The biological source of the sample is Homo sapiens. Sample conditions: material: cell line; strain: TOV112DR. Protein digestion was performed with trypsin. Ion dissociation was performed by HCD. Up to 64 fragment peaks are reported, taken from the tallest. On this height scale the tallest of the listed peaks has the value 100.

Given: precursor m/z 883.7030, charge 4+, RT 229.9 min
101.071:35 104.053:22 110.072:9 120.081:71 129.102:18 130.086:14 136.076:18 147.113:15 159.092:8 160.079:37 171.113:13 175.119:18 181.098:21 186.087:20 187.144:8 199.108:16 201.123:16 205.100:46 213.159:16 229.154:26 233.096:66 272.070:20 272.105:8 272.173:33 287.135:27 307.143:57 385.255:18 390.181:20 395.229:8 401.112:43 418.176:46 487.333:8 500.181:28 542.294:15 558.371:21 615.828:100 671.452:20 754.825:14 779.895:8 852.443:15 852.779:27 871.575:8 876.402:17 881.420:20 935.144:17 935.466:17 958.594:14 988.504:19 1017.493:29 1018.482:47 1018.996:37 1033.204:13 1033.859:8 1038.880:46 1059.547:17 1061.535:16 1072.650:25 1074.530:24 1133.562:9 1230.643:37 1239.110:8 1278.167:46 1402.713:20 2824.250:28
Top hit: MTGQPTITFPISHSMLDEDGTSLNSSILAALRK (fairly high, 90%)
Formula: C152H251N41O51S2 | Error: +2.3 ppm | Share of listed intensity explained: 43% | Bond coverage: 12 of 32 | From protein: Phosphorylase b kinase regulatory subunit alpha, skeletal muscle isoform (PHKA1, P46020) | Residues: 556-588 | Taxon: Homo sapiens | Observed mass: 3530.783 Da | Stretches of unproven order: M1-T2, G3-Q4, P5-I7, T8-F9, I11-L23, S26-I27, A30-R32
Assignments: 147.113 [y1] | 487.333 [y4] | 558.371 [y5] | 671.452 [y6] | 871.575 [y8] | 958.594 [y9] | 1072.650 [y10] | 1278.167 [y24(2+)] | 852.443 [y24(3+)] | 935.144 [y26(3+)] | 1038.880 [y29(3+)] | 233.096 [b2] | 418.176 [b4] | 1074.530 [b10] | 129.102 [y1-H2O] | 130.086 [y1-NH3] | 272.105 [b3-H2O] | 205.100 [a2] | 390.181 [a4] | 287.135 [internal-TGQ] | 101.071 [immonium Q] | 104.053 [immonium M] | 110.072 [immonium H] | 120.081 [immonium F] | 852.779 [y24(3+) iso1]